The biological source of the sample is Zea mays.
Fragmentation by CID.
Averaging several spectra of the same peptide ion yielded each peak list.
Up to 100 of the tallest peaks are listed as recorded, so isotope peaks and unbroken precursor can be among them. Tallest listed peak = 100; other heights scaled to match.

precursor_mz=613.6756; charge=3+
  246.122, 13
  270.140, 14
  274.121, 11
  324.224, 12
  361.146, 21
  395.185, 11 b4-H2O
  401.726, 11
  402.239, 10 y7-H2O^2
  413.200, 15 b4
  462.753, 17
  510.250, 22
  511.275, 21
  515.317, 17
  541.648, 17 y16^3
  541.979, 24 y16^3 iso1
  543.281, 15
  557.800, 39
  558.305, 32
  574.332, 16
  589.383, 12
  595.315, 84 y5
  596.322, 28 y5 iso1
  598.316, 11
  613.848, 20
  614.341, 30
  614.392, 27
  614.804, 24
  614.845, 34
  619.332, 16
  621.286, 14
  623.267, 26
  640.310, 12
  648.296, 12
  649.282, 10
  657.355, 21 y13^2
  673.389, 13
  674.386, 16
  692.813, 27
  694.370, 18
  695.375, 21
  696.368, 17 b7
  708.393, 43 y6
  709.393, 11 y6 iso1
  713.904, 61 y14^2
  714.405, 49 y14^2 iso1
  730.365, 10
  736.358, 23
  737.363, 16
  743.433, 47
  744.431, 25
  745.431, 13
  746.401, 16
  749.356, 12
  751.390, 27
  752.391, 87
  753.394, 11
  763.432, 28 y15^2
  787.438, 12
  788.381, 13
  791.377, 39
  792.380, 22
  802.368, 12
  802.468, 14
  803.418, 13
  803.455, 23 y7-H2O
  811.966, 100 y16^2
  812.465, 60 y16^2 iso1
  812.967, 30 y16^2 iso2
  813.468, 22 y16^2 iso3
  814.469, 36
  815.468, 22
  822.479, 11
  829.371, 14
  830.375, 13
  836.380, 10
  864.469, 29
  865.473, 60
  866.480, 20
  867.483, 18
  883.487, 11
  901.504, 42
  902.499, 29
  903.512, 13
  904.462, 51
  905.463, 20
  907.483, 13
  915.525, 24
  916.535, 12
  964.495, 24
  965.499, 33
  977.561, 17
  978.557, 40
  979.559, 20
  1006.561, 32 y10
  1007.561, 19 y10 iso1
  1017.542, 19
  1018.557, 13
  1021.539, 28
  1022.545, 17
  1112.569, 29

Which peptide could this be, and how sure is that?
SEPVIGLHGGALLGVTYR
Confidence: very high